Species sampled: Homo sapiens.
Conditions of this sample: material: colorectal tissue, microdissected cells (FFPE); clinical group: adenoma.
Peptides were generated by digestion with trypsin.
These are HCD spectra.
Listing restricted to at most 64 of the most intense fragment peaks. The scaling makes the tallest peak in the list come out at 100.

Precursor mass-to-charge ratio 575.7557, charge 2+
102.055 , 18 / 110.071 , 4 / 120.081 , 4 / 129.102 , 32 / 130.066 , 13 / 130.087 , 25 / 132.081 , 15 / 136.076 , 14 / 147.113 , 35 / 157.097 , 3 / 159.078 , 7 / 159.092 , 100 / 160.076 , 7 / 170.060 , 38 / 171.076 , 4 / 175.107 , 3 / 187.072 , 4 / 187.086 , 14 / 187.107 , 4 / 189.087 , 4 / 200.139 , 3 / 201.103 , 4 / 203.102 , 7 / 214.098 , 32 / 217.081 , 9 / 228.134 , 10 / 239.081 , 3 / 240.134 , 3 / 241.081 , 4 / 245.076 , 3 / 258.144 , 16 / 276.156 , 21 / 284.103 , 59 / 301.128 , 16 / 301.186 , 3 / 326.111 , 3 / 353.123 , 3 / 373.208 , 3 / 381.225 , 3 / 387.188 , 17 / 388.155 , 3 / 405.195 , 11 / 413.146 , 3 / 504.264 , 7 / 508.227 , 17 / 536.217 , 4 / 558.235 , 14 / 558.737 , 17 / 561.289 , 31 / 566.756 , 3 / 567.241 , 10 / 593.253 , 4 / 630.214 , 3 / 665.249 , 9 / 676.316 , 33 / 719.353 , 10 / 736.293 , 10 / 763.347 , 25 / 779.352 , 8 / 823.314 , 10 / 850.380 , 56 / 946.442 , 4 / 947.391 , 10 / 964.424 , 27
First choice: WNSSN(deam)GVEEK
Certainty: 99%
Other possibilities: none in contention
Mods: deamidation on N5; Calculated monoisotopic mass: 1149.4938 Da; Precursor error: +2.6 ppm; Protein match: Telomeric repeat-binding factor 2 (TERF2, Q15554); Neutral mass: 1149.497 Da; Residues whose order the peaks leave open: none
Annotated peaks: 102.055 -> immonium E, 129.102 -> y1-H2O, 130.087 -> y1-NH3, 147.113 -> y1, 157.097 -> int. GV, 159.092 -> immonium W, 258.144 -> y2-H2O, 276.156 -> y2, 284.103 -> b2-NH3, 301.128 -> b2, 387.188 -> y3-H2O, 405.195 -> y3, 504.264 -> y4, 561.289 -> y5, 567.241 -> precursor-NH3++, 630.214 -> b6-NH3, 676.316 -> y6, 763.347 -> y7, 850.380 -> y8, 947.391 -> y9-NH3, 964.424 -> y9